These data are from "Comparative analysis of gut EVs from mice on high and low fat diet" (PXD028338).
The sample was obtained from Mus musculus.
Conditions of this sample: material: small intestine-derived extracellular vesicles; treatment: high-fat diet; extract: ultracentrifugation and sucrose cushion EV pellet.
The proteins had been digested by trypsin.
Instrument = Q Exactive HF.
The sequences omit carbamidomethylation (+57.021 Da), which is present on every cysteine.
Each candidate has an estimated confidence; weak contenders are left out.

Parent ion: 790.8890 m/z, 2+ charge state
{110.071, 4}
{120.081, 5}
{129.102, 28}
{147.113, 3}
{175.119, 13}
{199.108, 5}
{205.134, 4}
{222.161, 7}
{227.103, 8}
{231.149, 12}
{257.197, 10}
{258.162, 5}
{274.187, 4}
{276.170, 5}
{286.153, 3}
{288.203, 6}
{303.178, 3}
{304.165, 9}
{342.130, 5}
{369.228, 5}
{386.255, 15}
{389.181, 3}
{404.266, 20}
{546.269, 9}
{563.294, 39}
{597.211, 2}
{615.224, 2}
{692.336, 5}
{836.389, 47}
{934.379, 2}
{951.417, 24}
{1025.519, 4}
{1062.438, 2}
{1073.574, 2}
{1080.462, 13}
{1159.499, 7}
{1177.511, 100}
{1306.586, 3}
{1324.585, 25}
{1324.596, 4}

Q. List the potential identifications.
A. KKFPEDGSEPYGAR
Confidence in the match: almost certain

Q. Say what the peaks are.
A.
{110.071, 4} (unknown)
{120.081, 5} (imm F)
{129.102, 28} (unknown)
{147.113, 3} (unknown)
{175.119, 13} (y(1))
{199.108, 5} (int(PE-CO))
{205.134, 4} (unknown)
{222.161, 7} (unknown)
{227.103, 8} (int(PE))
{231.149, 12} (unknown)
{257.197, 10} (b(2))
{258.162, 5} (unknown)
{274.187, 4} (unknown)
{276.170, 5} (int(KF))
{286.153, 3} (y(3)-NH3)
{288.203, 6} (unknown)
{303.178, 3} (y(3))
{304.165, 9} (unknown)
{342.130, 5} (int(PED))
{369.228, 5} (unknown)
{386.255, 15} (b(3)-H2O)
{389.181, 3} (int(PYGA))
{404.266, 20} (b(3))
{546.269, 9} (y(5)-NH3)
{563.294, 39} (y(5))
{597.211, 2} (unknown)
{615.224, 2} (int(PEDGSE))
{692.336, 5} (y(6))
{836.389, 47} (y(8))
{934.379, 2} (unknown)
{951.417, 24} (y(9))
{1025.519, 4} (unknown)
{1062.438, 2} (unknown)
{1073.574, 2} (unknown)
{1080.462, 13} (y(10))
{1159.499, 7} (y(11)-H2O)
{1177.511, 100} (y(11))
{1306.586, 3} (unknown)
{1324.585, 25} (y(12))
{1324.596, 4} (unknown)